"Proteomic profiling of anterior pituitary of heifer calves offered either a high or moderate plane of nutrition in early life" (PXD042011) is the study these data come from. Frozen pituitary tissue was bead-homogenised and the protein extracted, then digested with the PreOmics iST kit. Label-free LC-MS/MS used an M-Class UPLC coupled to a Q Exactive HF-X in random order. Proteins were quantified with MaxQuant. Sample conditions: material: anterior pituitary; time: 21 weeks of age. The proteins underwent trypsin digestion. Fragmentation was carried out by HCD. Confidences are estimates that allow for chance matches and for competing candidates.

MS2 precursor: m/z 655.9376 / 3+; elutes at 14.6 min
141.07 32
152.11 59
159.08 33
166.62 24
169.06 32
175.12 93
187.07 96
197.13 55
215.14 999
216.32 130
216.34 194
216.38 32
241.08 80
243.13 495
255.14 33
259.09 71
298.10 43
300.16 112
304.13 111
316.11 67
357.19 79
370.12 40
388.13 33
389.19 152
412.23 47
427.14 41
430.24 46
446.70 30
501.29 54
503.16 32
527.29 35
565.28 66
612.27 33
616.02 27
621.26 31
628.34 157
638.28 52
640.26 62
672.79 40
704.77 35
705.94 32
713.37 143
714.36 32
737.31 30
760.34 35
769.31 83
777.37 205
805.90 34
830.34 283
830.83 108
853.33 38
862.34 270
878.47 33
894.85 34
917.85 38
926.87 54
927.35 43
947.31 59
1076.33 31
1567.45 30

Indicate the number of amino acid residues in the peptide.
Peptide length = 16 residues.

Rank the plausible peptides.
LEGEEEEEEDPDRSM(+15.99)R
Probability correct: 0.99
Competing matches: n/a

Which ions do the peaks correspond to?
int. EG-CO (159.08), int. EG-H2O (169.06), y1 (175.12), int. EG (187.07), a2 (215.14), int. EE-H2O (241.08), b2 (243.13), int. EE (259.09), int. EGE-H2O (298.10), b3 (300.16), int. EGE (316.11), y6-CH4SO 2+ (357.19), int. EEE-H2O (370.12), int. EEE (388.13), y6 2+ (389.19), y7 2+ (446.70), y4-CH4SO (501.29), int. EEED (503.16), y4 (565.28), y10 2+ (640.26), y11-CH4SO 2+ (672.79), y11 2+ (704.77), y6-CH4SO (713.37), y6-NH3 (760.34), y12 2+ (769.31), y6 (777.37), y14-CH4SO 2+ (830.34), y14-H2O 2+ (853.33), y14 2+ (862.34), y15-H2O 2+ (917.85), y15 2+ (926.87), b8-H2O (927.35)

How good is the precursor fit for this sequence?
Computed m/z 655.9375, giving +0.2 ppm error.

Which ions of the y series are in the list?
y1, y4, y6, y7, y10, y11, y12, y14 and y15.